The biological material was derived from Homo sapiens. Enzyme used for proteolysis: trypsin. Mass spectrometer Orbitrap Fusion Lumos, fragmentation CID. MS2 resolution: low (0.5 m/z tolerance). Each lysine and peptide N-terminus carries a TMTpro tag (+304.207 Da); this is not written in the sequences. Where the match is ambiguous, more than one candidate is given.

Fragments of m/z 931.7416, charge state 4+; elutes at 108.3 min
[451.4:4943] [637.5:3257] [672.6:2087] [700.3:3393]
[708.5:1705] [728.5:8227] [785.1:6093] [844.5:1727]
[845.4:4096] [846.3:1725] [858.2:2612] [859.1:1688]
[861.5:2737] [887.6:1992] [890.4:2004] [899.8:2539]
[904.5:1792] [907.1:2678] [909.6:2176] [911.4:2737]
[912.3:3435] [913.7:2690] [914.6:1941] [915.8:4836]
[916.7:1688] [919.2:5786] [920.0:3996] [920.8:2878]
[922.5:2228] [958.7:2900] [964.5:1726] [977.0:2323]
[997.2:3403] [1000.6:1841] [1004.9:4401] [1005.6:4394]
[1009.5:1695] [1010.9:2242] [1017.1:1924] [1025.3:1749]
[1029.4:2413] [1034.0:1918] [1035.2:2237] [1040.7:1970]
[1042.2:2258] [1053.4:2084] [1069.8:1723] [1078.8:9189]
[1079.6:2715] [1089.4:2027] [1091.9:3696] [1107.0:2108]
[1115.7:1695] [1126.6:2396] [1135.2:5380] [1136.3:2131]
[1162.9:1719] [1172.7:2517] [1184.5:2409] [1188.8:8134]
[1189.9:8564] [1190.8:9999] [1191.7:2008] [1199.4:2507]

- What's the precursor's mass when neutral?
  3722.937 Da [(m/z − 1.00728) × 4].

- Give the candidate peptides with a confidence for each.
  * TFFPEYTHQLFGDDETAFGYKGLK | 0.99

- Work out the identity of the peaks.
  y(14)++: 1078.8
b(9)++: 728.5
b(10)++: 785.1
y(11)++: 919.2
y(15)++: 1135.2
y(1)+: 451.4
y(13)++: 1004.9
b(3)+: 700.3
y(6)++: 637.5
b(7)-H2O+: 1172.7
y(16)++: 1199.4
y(12)++ or y(20)+++: 977.0
b(6)+: 1089.4

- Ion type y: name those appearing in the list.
  y1, y6, y11, y13, y14, y15 and y16.

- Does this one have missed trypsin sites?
  1, located after K21.